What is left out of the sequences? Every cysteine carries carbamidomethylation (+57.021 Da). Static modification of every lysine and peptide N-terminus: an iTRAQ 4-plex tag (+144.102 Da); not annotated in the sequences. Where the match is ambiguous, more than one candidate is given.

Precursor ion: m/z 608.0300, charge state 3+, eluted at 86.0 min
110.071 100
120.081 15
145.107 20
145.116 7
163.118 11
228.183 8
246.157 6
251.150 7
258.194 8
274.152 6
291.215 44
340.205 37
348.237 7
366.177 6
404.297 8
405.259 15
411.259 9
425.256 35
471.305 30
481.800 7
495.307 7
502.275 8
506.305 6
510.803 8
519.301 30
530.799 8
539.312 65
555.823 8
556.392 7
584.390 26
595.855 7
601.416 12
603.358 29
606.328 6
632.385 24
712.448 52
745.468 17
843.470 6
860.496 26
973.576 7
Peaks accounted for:
y1: 291.215
y2: 405.259
y3: 519.301
y4: 632.385
y5: 745.468
y6: 860.496
y7: 973.576
y8 2+: 555.823
b1: 258.194
b3: 471.305
b4: 584.390
b5: 712.448
b6 2+: 425.256
b7 2+: 481.800
b8 2+: 539.312
b9 2+: 595.855
y3-NH3: 502.275
y6-NH3: 843.470
b8-NH3 2+: 530.799
a4: 556.392
internal-HL: 251.150
internal-HLD: 366.177
H immonium: 110.071
Hits:
1. LVNLQHLDLLNNK (confidence 0.99)
Molecular formula: C76[13C]6H140N22[15N]2O22; Error: -1.9 ppm; Backbone bonds with an ion: 11 of 12; Protein match: Leucine-rich repeat-containing protein 59 (LRRC59, Q96AG4); Precursor neutral mass: 1821.068 Da; Order taken from the database: V2-N3

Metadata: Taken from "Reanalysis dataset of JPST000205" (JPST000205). The sample was taken from Homo sapiens. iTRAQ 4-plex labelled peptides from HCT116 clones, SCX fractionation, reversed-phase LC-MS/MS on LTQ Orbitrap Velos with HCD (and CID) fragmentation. Sample details: strain: HCT116; material: cells; health: colorectal cancer; itraq mix: metastatic clone (116, 117) vs non-metastatic parent clone (114, 115). Peptides were produced with trypsin as the protease. Tandem mass spectra were obtained on LTQ Orbitrap Velos.